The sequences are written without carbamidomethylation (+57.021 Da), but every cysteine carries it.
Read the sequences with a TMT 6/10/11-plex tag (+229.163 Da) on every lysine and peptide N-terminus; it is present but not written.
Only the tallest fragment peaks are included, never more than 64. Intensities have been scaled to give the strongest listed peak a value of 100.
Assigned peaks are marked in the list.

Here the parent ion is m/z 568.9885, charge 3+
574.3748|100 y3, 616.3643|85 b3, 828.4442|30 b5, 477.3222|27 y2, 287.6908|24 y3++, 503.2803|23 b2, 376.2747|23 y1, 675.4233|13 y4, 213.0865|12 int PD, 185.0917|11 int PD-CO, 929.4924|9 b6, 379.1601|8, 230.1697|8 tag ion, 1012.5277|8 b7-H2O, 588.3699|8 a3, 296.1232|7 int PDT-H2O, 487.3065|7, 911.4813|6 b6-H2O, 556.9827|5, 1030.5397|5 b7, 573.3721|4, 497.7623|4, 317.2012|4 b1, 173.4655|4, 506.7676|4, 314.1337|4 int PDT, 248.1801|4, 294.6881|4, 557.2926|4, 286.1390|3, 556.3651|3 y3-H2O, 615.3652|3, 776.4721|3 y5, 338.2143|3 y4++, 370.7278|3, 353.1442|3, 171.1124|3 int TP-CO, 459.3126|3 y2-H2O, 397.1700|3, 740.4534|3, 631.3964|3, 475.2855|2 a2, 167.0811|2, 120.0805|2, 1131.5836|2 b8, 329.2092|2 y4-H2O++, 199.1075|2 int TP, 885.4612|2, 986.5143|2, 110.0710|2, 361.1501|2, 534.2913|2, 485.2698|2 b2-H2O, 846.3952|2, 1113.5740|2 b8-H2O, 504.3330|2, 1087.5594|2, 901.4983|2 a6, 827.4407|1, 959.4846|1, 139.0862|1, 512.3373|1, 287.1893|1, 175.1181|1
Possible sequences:
  SWLPDTTTPTK, probability 0.99
Modified residues: only the fixed ones; Explained intensity: 82%; Bonds covered: 9 of 10; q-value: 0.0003; Precursor neutral mass: 1703.944 Da; Order not shown by the fragments: P4-D5

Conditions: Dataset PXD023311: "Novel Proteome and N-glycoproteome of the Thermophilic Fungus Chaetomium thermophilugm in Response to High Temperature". Organism(s): Thermochaetoides thermophila. The sample: strain: CGMCC 3.17990; material: mycelium; medium: CCM medium; time: 3 days growth; temperature: 30, 50 and 55 °C mixed in one TMT set; fraction: 11. Cleavage enzyme: trypsin. Instrument: Q Exactive Plus, HCD.